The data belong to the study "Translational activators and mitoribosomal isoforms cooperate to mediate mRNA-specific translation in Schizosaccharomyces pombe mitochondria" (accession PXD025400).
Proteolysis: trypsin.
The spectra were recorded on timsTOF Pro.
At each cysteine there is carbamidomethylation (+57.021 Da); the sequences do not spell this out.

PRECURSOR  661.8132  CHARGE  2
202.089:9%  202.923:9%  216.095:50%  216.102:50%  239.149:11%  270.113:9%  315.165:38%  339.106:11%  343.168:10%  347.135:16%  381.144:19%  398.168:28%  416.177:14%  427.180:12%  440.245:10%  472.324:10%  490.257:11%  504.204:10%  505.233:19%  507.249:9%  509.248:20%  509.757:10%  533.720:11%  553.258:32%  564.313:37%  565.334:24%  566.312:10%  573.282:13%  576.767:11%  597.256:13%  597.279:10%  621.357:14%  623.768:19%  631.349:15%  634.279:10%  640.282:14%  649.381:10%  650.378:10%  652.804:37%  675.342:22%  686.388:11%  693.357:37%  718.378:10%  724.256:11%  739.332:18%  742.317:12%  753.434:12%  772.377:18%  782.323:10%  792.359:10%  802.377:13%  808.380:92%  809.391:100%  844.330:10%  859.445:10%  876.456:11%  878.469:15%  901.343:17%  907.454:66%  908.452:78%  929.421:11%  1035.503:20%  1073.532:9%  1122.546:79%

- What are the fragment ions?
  {"y4+": 564.313, "y5+ +E": 693.357, "y6+ +D": 808.380, "y7+ +V": 907.454, "y8+ +Q": 1035.503, "y9+ +S": 1122.546, "b4+": 416.177, "y5-H2O+": 675.342, "y8-H2O++": 509.248, "y9-NH3++": 553.258, "b3-H2O+": 270.113, "b4-H2O+": 398.168, "precursor-H2O++": 652.804, "int SQV": 315.165, "int DEFL": 505.233}

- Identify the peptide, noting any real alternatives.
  {"AESQVDEFLER": "99%"}

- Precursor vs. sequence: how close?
  Calc. m/z 661.8148, error -2.4 ppm.

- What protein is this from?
  Protein transport protein bos1 (bos1, Q9P7G5), residues 156 to 166.

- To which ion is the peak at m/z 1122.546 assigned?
  The ion y9+ accounts for m/z 1122.546: the last 9 residues (SQVDEFLER), charge 1+.

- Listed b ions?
  b4.